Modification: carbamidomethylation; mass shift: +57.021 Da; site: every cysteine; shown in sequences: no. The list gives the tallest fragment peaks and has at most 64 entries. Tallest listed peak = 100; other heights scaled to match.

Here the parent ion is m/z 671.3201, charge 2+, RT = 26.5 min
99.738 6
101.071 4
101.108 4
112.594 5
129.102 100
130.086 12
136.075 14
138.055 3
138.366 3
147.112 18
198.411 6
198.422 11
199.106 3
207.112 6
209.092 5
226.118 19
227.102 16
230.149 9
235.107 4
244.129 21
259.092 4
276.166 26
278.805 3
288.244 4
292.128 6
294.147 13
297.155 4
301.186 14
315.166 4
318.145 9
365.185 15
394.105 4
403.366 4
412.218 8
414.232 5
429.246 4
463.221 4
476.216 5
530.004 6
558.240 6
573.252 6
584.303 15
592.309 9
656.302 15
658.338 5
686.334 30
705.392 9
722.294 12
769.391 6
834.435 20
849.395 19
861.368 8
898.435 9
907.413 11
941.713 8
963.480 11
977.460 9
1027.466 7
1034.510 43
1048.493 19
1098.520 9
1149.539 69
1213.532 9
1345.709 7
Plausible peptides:
  KDAEELYQAM[+15.9949]K | 0.99
Mods: oxidation on M10; Elemental formula: C57H92N14O21S; Precursor error: -1.9 ppm; Explained intensity: 74%; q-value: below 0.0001; Protein match: Annexin (A0A3Q0KHN3); Location: 30-40; Observed mass: 1340.626 Da; Order taken from the database: none
Ion assignments:
99.738 6 unknown
101.071 4 immonium Q
101.108 4 a1
112.594 5 unknown
129.102 100 y1-H2O
130.086 12 y1-NH3
136.075 14 immonium Y
138.055 3 unknown
138.366 3 unknown
147.112 18 y1
198.411 6 unknown
198.422 11 unknown
199.106 3 unknown
207.112 6 unknown
209.092 5 unknown
226.118 19 b2-H2O
227.102 16 b2-NH3
230.149 9 y2-CH4SO
235.107 4 unknown
244.129 21 b2
259.092 4 unknown
276.166 26 unknown
278.805 3 unknown
288.244 4 unknown
292.128 6 unknown
294.147 13 y2
297.155 4 b3-H2O
301.186 14 y3-CH4SO
315.166 4 b3
318.145 9 unknown
365.185 15 y3
394.105 4 unknown
403.366 4 unknown
412.218 8 unknown
414.232 5 unknown
429.246 4 y4-CH4SO
463.221 4 unknown
476.216 5 y4-NH3
530.004 6 unknown
558.240 6 unknown
573.252 6 b5
584.303 15 unknown
592.309 9 y5-CH4SO
656.302 15 y5
658.338 5 a6
686.334 30 b6
705.392 9 y6-CH4SO
722.294 12 unknown
769.391 6 y6
834.435 20 y7-CH4SO
849.395 19 b7
861.368 8 unknown
898.435 9 y7
907.413 11 unknown
941.713 8 unknown
963.480 11 y8-CH4SO
977.460 9 b8
1027.466 7 y8
1034.510 43 y9-CH4SO
1048.493 19 b9
1098.520 9 y9
1149.539 69 y10-CH4SO
1213.532 9 y10
1345.709 7 unknown

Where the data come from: The sample comes from Schistosoma mansoni. Recorded for this sample: material: esophageal fragment of adult worm; time: adult, 45 days after mouse infection. Digestion was done with trypsin. Run on Q Exactive HF.